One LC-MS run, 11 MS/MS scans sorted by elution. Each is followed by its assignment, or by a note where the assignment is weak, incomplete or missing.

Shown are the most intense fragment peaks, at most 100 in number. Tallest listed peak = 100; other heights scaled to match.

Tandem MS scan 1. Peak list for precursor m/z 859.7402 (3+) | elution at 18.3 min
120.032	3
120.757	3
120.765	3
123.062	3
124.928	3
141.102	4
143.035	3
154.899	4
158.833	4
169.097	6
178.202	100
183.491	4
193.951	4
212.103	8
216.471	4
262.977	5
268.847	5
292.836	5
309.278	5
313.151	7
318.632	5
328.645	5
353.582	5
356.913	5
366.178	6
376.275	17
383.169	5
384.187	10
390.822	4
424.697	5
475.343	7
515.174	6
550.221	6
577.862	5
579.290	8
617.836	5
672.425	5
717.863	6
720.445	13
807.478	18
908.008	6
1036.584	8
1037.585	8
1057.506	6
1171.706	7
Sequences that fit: unidentified

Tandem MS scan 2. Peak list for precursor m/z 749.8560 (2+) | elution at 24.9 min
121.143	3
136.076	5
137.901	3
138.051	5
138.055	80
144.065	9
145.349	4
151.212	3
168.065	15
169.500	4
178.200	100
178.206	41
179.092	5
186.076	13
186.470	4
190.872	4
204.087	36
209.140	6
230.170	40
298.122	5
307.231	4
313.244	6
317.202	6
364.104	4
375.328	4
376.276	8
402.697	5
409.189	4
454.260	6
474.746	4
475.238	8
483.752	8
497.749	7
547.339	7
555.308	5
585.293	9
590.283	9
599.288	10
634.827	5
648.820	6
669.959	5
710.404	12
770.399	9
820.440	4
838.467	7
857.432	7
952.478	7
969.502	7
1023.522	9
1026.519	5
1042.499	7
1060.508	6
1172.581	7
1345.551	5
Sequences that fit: unknown

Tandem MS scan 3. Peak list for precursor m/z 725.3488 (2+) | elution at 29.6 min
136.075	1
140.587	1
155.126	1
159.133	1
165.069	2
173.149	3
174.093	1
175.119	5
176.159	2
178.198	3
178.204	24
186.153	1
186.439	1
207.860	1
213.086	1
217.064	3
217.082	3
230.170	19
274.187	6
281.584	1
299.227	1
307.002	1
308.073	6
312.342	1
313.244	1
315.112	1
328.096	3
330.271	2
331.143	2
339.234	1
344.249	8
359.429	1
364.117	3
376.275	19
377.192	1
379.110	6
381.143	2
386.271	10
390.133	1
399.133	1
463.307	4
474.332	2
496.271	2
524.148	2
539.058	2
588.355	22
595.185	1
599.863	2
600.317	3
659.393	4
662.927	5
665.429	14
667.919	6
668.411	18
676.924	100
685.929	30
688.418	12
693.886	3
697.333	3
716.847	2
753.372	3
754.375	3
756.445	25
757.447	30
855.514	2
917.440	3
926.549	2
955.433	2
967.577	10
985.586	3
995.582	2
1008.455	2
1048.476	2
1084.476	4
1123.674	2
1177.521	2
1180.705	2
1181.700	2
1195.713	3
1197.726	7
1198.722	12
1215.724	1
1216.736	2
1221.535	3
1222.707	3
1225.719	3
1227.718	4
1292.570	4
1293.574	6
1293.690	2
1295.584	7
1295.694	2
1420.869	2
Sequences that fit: unidentified

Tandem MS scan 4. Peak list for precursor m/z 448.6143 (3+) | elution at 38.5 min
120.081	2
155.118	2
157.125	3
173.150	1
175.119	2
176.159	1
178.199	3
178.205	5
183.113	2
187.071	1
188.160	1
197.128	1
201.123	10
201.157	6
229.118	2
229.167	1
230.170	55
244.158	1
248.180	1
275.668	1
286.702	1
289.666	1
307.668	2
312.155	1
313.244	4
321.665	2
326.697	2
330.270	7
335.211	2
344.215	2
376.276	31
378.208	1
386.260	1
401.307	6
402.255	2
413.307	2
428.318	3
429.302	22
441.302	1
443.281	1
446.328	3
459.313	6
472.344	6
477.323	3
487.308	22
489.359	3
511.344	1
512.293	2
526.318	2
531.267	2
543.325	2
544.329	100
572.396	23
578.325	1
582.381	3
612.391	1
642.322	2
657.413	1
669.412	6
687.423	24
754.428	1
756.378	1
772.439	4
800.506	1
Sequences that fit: no confident match

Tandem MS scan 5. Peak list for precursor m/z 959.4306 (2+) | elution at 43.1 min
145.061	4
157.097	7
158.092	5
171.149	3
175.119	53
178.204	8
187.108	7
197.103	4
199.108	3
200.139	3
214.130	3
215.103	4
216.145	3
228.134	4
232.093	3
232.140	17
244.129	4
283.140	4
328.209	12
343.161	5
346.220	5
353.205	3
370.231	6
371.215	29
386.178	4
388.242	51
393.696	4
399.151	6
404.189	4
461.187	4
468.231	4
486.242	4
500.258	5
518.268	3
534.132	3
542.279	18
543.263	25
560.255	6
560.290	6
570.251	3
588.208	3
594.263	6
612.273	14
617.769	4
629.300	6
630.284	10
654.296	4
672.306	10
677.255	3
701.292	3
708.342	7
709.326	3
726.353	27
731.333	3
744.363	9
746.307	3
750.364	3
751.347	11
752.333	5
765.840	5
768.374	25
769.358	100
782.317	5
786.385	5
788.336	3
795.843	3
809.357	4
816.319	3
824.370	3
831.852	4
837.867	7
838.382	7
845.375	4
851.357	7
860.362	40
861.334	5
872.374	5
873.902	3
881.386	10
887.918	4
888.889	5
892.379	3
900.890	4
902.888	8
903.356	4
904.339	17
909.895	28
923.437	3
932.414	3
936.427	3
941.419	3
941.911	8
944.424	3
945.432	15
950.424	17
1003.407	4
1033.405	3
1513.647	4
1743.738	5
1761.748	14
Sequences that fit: unassigned

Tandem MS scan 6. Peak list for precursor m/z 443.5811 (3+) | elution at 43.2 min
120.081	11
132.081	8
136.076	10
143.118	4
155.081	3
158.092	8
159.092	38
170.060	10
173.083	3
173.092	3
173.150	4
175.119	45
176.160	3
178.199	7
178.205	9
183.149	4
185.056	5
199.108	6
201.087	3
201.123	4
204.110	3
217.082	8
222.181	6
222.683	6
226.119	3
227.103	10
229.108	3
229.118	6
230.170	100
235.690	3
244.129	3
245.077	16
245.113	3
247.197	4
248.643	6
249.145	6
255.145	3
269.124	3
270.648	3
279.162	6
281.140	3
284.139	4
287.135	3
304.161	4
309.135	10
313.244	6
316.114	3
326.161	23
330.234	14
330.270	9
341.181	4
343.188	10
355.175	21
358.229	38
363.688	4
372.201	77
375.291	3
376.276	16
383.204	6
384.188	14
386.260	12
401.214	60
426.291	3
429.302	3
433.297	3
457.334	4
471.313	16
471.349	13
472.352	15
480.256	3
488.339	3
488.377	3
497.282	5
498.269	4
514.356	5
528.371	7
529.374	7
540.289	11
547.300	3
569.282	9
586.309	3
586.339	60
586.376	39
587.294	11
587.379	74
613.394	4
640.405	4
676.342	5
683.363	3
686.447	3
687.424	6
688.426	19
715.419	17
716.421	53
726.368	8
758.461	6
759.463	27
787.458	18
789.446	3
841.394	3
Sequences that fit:
  (+229.16)-QLDWRPER - almost certain, 98%
Peak assignments:
  158.092 y(1)-NH3
  159.092 imm(W)
  175.119 y(1)
  230.170 intact tag
  270.648 y(4)-NH3(2+)
  279.162 y(4)(2+)
  287.135 y(2)-NH3
  304.161 y(2)
  330.234 a(1)
  358.229 b(1)
  363.688 y(5)-NH3(2+)
  372.201 y(5)(2+)
  383.204 y(3)-H2O
  384.188 y(3)-NH3
  401.214 y(3)
  471.313 b(2)
  540.289 y(4)-NH3
  569.282 internal-WRPE
  586.339 b(3)
  726.368 y(5)-NH3
  841.394 y(6)-NH3

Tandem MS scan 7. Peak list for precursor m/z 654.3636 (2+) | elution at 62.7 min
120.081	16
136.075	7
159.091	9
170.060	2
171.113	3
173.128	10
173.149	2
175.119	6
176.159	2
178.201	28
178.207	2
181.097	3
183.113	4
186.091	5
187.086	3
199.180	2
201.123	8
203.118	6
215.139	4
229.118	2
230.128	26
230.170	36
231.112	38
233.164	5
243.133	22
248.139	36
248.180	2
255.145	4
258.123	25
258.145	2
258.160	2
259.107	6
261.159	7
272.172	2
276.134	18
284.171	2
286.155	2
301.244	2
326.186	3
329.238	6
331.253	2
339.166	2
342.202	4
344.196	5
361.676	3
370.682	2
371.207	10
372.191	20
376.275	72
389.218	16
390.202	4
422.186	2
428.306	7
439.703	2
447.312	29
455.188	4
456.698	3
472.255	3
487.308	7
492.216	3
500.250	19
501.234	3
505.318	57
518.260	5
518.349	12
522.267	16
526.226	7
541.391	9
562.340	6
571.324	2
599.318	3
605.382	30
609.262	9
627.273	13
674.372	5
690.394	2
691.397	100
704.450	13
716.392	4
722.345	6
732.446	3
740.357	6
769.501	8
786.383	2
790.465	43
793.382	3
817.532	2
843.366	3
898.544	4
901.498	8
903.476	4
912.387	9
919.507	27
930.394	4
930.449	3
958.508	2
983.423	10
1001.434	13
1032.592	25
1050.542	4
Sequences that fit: unknown

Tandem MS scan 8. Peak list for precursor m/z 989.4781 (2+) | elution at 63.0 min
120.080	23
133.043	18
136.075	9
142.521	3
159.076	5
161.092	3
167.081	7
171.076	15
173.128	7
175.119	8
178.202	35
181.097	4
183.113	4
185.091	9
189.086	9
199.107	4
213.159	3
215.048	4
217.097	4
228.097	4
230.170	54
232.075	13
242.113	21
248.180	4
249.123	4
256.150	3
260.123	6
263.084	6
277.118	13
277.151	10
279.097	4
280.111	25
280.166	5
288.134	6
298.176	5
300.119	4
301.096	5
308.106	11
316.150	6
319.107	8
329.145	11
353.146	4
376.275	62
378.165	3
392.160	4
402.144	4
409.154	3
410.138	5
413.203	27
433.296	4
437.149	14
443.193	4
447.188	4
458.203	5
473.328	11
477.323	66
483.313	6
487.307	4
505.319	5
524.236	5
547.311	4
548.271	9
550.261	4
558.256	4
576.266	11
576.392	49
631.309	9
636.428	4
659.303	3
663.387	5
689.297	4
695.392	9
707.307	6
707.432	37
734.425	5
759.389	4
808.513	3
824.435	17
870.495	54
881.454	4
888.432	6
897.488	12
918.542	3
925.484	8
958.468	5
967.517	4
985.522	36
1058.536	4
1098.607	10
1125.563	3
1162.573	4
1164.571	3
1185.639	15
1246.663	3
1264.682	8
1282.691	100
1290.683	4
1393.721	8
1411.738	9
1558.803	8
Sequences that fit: unidentified

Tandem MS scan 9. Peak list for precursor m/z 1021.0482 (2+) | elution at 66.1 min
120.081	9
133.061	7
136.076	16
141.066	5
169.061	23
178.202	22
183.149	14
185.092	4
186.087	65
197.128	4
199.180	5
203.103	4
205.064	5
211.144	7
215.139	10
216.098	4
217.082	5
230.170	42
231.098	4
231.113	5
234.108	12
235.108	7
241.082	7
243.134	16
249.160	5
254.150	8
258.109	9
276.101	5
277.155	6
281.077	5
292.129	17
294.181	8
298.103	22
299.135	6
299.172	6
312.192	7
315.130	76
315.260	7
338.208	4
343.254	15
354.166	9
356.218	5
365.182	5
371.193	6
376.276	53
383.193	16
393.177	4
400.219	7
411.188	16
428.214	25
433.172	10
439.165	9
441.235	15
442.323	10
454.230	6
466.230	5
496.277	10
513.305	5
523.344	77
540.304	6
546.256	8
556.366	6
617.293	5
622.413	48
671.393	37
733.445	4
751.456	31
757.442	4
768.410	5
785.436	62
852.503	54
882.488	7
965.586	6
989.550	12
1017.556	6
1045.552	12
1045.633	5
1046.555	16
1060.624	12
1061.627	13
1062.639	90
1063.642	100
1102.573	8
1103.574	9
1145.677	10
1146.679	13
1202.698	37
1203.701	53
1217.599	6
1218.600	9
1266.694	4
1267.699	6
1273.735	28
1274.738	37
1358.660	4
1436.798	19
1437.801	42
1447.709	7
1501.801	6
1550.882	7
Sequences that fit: unidentified

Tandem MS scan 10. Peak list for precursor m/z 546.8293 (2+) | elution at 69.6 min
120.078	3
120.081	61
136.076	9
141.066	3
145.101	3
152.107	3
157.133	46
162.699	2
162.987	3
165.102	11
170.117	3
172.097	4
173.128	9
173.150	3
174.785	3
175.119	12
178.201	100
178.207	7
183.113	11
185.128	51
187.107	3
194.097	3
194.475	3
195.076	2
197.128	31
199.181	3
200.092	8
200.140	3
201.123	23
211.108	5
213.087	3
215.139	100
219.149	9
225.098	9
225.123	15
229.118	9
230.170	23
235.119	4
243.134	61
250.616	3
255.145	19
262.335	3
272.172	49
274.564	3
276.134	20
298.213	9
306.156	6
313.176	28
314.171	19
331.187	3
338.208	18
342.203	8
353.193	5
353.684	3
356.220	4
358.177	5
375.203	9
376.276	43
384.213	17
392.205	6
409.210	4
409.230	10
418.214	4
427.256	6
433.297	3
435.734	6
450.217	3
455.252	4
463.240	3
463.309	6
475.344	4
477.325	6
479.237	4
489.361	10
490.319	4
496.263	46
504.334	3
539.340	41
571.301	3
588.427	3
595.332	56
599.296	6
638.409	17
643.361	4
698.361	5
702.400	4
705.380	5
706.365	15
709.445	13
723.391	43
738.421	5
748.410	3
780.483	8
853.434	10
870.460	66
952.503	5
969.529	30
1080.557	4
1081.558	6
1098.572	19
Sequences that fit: unassigned

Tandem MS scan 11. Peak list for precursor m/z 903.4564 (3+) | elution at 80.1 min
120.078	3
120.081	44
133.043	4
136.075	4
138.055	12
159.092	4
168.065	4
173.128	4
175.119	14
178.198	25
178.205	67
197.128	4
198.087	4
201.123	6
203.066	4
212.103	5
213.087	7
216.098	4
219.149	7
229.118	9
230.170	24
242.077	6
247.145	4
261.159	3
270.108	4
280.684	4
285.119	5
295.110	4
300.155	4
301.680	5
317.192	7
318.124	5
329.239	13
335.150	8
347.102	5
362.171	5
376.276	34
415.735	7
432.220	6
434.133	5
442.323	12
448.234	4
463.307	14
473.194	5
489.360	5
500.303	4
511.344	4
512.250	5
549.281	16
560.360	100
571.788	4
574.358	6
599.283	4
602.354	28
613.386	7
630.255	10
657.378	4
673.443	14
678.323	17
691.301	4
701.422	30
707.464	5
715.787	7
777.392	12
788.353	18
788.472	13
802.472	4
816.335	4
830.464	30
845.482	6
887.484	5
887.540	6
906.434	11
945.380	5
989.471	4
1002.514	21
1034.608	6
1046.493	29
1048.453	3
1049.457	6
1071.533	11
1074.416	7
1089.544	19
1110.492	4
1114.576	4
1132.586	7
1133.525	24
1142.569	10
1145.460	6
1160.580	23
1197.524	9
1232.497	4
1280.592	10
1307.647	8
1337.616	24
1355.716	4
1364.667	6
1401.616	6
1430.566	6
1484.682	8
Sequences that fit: not identified
Seems to contain ions of: (+229.16)-VIC(+57.02)VEGDSAFGFSGM(+15.99)EVETIC(+57.02)R (3+), giving y(1) 175.119, y(2) 335.150, b(2) 442.323, y(3) 448.234, y(4) 549.281, b(3) 602.354, y(5) 678.323, b(4) 701.422, y(6) 777.392, b(5) 830.464, b(6) 887.484, y(7) 906.434, b(7) 1002.514, b(8) 1089.544, y(9) 1110.492, b(9) 1160.580, y(10) 1197.524, b(10) 1307.647, b(11) 1364.667, y(12) 1401.616

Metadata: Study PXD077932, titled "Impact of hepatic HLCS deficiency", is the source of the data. Organism of origin: Mus musculus. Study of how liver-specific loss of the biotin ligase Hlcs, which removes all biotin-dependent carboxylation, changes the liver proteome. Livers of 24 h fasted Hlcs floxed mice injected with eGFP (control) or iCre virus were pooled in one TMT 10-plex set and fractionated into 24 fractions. Recorded for this sample: run type: fraction series; material: liver; genotype: Hlcs floxed; time: 24 h fasted; tmt mix: eGFP-injected control and iCre-injected Hlcs liver knockout; fraction: 13. Digest: trypsin. The peptide ions were fragmented by HCD; the mass spectrometer was Orbitrap Fusion Lumos.